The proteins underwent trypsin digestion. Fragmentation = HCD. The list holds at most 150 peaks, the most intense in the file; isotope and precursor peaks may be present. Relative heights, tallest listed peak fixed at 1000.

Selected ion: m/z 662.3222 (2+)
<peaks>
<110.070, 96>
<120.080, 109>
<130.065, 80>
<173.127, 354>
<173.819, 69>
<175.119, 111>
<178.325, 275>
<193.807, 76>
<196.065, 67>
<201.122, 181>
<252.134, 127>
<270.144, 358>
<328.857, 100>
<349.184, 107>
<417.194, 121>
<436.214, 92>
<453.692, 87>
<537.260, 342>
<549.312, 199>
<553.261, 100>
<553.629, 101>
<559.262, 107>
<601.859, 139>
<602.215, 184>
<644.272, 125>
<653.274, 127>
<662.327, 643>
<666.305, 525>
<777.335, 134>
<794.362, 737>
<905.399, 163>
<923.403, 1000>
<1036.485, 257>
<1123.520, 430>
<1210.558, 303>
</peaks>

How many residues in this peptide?
12 amino acid residues.

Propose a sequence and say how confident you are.
LSSLEQETSSSR (very strong)

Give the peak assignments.
a2 (173.127), y1 (175.119), b2 (201.122), b3-H2O (270.144), y3 (349.184), int(SSLE) (417.194), y4 (436.214), y8-NH3++ (453.692), y5 (537.260), y10-H2O++ (553.261), y6 (666.305), y7-NH3 (777.335), y7 (794.362), y8-H2O (905.399), y8 (923.403), y9 (1036.485), y10 (1123.520), y11 (1210.558)

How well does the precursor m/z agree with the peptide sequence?
The calculated m/z comes out at 662.3230, for an error of -1.2 ppm.

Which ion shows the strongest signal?
m/z 923.403: y8, the last 8 residues (EQETSSSR), charge 1+.

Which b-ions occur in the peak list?
b2.

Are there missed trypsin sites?
None were missed.